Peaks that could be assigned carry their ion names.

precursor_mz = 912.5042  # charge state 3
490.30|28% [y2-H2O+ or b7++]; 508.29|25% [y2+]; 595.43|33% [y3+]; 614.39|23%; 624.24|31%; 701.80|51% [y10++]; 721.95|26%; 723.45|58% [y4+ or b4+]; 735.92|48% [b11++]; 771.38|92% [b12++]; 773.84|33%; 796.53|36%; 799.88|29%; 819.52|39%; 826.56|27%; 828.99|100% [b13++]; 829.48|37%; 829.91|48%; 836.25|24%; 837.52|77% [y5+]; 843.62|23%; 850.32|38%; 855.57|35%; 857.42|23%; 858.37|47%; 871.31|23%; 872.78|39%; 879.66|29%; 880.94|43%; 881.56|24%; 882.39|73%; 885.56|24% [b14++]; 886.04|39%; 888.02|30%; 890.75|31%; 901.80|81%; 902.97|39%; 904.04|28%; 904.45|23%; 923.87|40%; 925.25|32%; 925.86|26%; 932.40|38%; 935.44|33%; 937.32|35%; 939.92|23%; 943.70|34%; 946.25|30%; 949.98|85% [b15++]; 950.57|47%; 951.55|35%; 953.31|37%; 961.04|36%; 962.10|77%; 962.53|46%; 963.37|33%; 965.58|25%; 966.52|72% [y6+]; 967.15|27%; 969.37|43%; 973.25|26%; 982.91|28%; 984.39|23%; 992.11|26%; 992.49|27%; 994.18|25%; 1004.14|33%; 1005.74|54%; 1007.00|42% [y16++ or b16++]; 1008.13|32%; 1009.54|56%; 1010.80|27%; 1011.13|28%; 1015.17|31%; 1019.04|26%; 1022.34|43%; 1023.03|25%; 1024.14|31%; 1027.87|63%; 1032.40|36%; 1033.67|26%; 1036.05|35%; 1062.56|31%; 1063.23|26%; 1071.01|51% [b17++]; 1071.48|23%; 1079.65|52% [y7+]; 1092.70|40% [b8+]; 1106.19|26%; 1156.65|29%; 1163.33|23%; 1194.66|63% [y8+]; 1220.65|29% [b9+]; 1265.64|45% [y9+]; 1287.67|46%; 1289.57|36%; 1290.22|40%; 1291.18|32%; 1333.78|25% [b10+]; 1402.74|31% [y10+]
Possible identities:
#1 (tmtpro)-GYVVGQALQLHADIENQSGK(tmtpro) (secure, 99%)
Modifications: a TMTpro tag on the N-terminus and a TMTpro tag on K20
Chemical formula: C108[13C]14H197N29[15N]4O37
Monoisotopic mass: 2734.4899 Da
Mass error: +0.3 ppm
Explained intensity: 28%
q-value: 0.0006
Neutral mass: 2734.491 Da
Order not shown by the fragments: G1-L8, N16-Q17, G19-K20

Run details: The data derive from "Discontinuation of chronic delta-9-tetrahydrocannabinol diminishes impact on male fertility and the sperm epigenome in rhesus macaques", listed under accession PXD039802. Origin (species): Macaca mulatta. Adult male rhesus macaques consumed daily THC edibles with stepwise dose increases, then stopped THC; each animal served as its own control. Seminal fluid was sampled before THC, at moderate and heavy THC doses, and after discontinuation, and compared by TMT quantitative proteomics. Sample details: run type: fraction series; material: seminal fluid; mixed conditions: pre-THC, moderate THC, heavy THC and post-discontinuation samples plus pooled reference. Protein digestion was performed with trypsin. Data were collected on Orbitrap Fusion. Fragment masses are of low resolution, good to about 0.5 m/z.